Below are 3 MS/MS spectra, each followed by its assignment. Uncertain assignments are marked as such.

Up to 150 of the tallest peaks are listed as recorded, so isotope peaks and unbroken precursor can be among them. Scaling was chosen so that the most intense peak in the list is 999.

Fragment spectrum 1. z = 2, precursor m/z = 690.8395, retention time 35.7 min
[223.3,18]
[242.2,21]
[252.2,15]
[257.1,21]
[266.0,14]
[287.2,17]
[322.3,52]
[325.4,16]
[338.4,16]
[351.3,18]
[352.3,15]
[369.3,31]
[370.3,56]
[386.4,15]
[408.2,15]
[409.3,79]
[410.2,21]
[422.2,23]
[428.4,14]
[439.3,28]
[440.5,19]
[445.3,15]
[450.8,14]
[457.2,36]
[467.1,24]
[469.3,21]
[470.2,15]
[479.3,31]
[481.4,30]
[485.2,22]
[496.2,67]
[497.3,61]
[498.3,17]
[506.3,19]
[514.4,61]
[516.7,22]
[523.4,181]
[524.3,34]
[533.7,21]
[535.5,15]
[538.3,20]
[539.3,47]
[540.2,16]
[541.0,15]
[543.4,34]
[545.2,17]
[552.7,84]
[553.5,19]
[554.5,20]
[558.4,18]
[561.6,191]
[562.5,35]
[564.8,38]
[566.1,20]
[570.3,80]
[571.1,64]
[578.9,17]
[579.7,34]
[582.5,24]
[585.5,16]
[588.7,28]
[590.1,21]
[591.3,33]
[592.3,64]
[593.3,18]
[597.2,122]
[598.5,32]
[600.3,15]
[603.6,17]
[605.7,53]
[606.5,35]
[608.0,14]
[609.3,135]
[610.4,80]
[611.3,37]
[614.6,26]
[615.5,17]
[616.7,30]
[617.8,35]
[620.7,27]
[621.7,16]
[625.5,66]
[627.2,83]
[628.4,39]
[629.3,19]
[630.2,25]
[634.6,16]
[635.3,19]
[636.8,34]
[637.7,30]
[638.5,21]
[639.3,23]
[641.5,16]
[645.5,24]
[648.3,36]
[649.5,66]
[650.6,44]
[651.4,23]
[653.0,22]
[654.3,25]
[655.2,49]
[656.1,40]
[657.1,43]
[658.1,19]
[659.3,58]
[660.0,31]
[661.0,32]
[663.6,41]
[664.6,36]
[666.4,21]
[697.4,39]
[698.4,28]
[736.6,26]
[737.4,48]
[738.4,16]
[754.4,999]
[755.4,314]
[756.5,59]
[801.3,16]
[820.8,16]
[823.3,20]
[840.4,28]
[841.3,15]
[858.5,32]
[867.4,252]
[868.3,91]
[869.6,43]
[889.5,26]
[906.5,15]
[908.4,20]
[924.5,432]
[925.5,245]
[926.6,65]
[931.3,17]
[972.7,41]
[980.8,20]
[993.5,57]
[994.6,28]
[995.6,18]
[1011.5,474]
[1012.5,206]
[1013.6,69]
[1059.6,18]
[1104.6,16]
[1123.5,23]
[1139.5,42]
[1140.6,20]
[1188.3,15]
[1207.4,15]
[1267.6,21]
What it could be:
#1 IGAQSGLGC[+71.0371]NSFR	favoured
Interpreted peaks:
| m/z | ion |
|---|---|
| 242.2 | b3 |
| 322.3 | y2 |
| 370.3 | b4 |
| 409.3 | y3 |
| 410.2 | y3 13C |
| 439.3 | b5-H2O |
| 457.2 | b5 |
| 496.2 | b6-H2O |
| 514.4 | b6 |
| 523.4 | y4 |
| 524.3 | y4 13C |
| 561.6 | y10-H2O^2 |
| 570.3 | y10^2 |
| 609.3 | b7-H2O |
| 627.2 | b7 |
| 628.4 | b7 13C |
| 666.4 | b8-H2O |
| 697.4 | y5 |
| 737.4 | y6-NH3 |
| 738.4 | y6-NH3 13C |
| 754.4 | y6 |
| 755.4 | y6 13C |
| 840.4 | b9-H2O |
| 841.3 | b9-H2O 13C |
| 858.5 | b9 |
| 867.4 | y7 |
| 868.3 | y7 13C |
| 924.5 | y8 |
| 925.5 | y8 13C |
| 1011.5 | y9 |
| 1012.5 | y9 13C |
| 1139.5 | y10 |
| 1140.6 | y10 13C |
| 1267.6 | y12 |

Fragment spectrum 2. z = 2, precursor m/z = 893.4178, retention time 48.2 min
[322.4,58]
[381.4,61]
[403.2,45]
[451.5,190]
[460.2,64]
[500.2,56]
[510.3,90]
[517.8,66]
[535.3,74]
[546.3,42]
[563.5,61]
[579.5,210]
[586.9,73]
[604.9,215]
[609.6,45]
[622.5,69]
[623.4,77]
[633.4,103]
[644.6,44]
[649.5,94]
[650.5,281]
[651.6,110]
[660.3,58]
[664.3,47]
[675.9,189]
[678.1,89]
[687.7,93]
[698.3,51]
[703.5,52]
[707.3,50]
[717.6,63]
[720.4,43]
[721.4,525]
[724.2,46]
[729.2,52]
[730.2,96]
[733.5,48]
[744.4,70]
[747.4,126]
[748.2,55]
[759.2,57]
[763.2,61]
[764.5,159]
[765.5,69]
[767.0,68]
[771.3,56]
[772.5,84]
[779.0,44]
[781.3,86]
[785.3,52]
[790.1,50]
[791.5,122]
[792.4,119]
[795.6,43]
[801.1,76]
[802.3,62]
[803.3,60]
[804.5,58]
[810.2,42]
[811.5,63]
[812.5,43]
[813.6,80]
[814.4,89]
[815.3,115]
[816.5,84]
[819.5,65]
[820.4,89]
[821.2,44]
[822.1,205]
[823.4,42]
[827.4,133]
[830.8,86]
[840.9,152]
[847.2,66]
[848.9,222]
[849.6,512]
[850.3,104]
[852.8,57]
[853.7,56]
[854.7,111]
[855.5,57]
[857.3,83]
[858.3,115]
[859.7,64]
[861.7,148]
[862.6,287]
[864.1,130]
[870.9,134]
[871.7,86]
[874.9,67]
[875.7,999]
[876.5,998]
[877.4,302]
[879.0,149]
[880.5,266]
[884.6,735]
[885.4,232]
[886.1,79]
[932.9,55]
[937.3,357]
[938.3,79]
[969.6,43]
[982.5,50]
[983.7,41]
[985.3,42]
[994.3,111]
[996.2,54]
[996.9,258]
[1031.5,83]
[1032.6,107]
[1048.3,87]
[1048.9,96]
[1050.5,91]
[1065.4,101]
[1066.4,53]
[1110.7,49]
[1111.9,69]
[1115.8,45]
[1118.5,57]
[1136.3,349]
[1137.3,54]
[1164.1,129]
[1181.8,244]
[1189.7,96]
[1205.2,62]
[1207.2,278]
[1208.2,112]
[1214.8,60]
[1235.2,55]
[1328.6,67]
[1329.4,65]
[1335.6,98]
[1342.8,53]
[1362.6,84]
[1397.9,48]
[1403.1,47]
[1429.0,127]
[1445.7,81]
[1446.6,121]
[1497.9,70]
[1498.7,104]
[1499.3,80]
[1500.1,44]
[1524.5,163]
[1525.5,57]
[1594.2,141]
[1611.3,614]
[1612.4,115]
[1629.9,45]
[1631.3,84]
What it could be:
#1 [+57.0215]-TDAQMADFGAAAQYLR	favoured
Interpreted peaks:
| m/z | ion |
|---|---|
| 451.5 | y3 |
| 579.5 | y4 |
| 633.4 | y5-NH3 |
| 650.5 | y5 |
| 651.6 | y5 13C |
| 703.5 | y6-H2O |
| 721.4 | y6 |
| 772.5 | b7-H2O |
| 814.4 | y15^2 |
| 849.6 | y8 |
| 884.6 | precursor-H2O^2 |
| 937.3 | b8 |
| 938.3 | b8 13C |
| 994.3 | b9 |
| 1065.4 | b10 |
| 1066.4 | b10 13C |
| 1118.5 | b11-H2O |
| 1136.3 | b11 |
| 1137.3 | b11 13C |
| 1189.7 | b12-H2O |
| 1335.6 | b13 |
| 1498.7 | b14 |

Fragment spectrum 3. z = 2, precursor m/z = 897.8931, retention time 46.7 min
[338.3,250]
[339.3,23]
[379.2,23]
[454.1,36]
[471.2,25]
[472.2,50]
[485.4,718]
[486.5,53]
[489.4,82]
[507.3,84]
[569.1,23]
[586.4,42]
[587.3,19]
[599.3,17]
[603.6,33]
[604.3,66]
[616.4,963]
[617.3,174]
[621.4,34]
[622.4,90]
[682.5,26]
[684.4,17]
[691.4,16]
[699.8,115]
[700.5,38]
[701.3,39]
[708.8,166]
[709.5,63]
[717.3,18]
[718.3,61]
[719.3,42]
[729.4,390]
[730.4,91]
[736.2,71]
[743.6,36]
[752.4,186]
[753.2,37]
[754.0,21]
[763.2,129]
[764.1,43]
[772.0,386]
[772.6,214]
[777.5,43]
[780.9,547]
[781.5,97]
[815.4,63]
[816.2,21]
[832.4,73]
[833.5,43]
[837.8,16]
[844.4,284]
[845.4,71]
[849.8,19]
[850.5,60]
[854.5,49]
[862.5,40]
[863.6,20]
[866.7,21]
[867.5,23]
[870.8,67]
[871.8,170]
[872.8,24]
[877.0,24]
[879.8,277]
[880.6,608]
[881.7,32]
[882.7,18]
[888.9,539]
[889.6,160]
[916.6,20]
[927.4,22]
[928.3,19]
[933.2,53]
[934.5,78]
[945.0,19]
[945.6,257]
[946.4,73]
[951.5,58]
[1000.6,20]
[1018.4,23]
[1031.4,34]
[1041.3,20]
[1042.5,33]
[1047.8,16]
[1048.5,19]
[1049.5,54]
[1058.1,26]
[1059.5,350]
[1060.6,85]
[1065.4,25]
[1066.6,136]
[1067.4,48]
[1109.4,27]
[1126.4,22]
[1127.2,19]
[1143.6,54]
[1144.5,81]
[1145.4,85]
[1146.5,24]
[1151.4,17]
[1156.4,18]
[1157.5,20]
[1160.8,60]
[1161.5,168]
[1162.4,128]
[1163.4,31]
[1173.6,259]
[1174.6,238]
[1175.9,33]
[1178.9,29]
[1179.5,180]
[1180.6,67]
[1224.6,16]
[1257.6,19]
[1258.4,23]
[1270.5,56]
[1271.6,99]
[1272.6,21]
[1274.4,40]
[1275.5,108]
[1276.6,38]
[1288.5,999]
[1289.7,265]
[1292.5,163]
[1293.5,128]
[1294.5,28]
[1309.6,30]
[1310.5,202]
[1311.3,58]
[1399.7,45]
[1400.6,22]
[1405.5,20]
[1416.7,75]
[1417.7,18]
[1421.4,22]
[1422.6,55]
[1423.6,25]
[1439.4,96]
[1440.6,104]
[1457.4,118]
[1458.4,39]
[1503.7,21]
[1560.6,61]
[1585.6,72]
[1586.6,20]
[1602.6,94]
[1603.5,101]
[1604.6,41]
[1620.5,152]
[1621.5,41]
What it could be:
#1 SFGSQNN[+0.9840]NTDIMFYR	uncertain
#2 SFGSQN[+0.9840]NNTDIMFYR	outside chance
Interpreted peaks under the best match:
| m/z | ion |
|---|---|
| 338.3 | y2 |
| 379.2 | b4 |
| 485.4 | y3 |
| 486.5 | y3 13C |
| 489.4 | b5-H2O |
| 507.3 | b5 |
| 604.3 | b6-NH3 |
| 616.4 | y4 |
| 617.3 | y4 13C |
| 621.4 | b6 |
| 708.8 | y11^2 |
| 718.3 | b7-H2O |
| 729.4 | y5 |
| 730.4 | y5 13C |
| 736.2 | b7 |
| 752.4 | y12^2 |
| 772.0 | y13-H2O^2 |
| 780.9 | y13^2 |
| 832.4 | b8-H2O |
| 844.4 | y6 |
| 845.4 | y6 13C |
| 850.5 | b8 |
| 888.9 | precursor-H2O^2 |
| 945.6 | y7 |
| 946.4 | y7 13C |
| 951.5 | b9 |
| 1042.5 | y8-NH3 |
| 1059.5 | y8 |
| 1060.6 | y8 13C |
| 1066.6 | b10 |
| 1067.4 | b10 13C |
| 1157.5 | y9-NH3 |
| 1161.5 | b11-H2O |
| 1162.4 | b11-H2O 13C |
| 1179.5 | b11 |
| 1180.6 | b11 13C |
| 1271.6 | y10-NH3 |
| 1272.6 | y10-NH3 13C |
| 1288.5 | y10 |
| 1292.5 | b12-H2O |
| 1293.5 | b12-H2O 13C |
| 1310.5 | b12 |
| 1311.3 | b12 13C |
| 1416.7 | y11 |
| 1417.7 | y11 13C |
| 1440.6 | b13-NH3 |
| 1457.4 | b13 |
| 1458.4 | b13 13C |
| 1503.7 | y12 |
| 1602.6 | b14-H2O |
| 1603.5 | b14-NH3 |
| 1604.6 | b14-NH3 13C |
| 1620.5 | b14 |
| 1621.5 | b14 13C |

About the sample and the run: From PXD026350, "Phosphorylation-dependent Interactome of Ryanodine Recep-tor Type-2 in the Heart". Sample source (organism): Mus musculus. The study maps proteins that bind the cardiac ryanodine receptor RyR2 in mouse ventricles and asks how phosphorylation at serine 2814 changes these interactions. Wild-type ventricular lysates were pulled down with anti-RyR2 antibody, IgG isotype control or beads only. Parallel anti-RyR2 pull-downs were done from wild-type, S2814A (non-phosphorylatable) and S2814D (phosphomimetic) knock-in mice. Recorded for this sample: material: heart ventricle lysate; treatment: anti-RyR2 antibody. Proteins were proteolysed with trypsin. Setup: LTQ Orbitrap Discovery, CID. Fragment m/z values are accurate only to about 0.5.